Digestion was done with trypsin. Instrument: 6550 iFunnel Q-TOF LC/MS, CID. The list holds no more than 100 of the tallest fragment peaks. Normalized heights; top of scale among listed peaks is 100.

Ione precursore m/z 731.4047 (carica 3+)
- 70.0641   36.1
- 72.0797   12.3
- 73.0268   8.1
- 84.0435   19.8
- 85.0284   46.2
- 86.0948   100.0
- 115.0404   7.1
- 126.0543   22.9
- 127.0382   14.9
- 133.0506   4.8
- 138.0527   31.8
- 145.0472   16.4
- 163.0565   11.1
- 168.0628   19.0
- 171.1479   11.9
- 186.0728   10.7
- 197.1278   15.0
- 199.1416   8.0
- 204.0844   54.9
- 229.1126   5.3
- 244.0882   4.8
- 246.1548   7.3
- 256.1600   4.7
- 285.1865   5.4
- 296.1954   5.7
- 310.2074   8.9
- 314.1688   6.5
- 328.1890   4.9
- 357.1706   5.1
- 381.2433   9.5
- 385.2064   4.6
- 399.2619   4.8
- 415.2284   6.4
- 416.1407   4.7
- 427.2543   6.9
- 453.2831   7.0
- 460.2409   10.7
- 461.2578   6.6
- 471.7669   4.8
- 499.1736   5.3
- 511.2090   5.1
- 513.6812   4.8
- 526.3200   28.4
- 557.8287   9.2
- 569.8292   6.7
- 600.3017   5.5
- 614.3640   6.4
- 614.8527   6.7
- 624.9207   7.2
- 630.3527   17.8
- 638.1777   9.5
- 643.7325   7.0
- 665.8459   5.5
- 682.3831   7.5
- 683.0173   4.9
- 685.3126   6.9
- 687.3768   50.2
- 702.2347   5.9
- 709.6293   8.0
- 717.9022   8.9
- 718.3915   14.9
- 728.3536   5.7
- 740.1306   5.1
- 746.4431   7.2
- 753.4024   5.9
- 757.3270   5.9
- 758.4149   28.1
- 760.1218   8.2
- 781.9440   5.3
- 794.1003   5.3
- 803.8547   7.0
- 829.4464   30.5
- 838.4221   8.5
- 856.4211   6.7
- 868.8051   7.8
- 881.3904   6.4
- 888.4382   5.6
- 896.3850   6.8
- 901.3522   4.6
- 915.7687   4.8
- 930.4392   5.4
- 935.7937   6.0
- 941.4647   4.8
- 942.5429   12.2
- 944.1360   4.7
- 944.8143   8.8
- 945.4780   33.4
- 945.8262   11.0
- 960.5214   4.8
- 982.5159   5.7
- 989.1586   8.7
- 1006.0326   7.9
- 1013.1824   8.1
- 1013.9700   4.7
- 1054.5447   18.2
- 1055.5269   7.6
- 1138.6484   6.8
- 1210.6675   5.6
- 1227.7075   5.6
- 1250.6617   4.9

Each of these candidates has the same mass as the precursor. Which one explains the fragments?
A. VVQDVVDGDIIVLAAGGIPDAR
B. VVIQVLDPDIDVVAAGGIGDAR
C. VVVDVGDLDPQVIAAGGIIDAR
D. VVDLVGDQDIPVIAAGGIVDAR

VVDLVGDQDIPVIAAGGIVDAR, candidate D. The number of matched b and y ions is 2 for A, 2 for B, 2 for C and 17 for D.

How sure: very strong, 99%
Ion assignments: [(86.0948, "L/I immonium"), (687.3768, "y7"), (70.0641, "P immonium"), (829.4464, "y9"), (526.3200, "b5"), (758.4149, "y8"), (84.0435, "Q-NH3 immonium"), (1054.5447, "b10"), (630.3527, "y6"), (72.0797, "V immonium"), (942.5429, "y10"), (171.1479, "a2"), (199.1416, "b2"), (246.1548, "y2"), (427.2543, "b4"), (1138.6484, "y12"), (569.8292, "y12^2+"), (314.1688, "b3"), (415.2284, "y9^2+"), (1250.6617, "b12"), (941.4647, "b9"), (471.7669, "y10^2+"), (416.1407, "internal-GDQD"), (385.2064, "internal-DLVG")]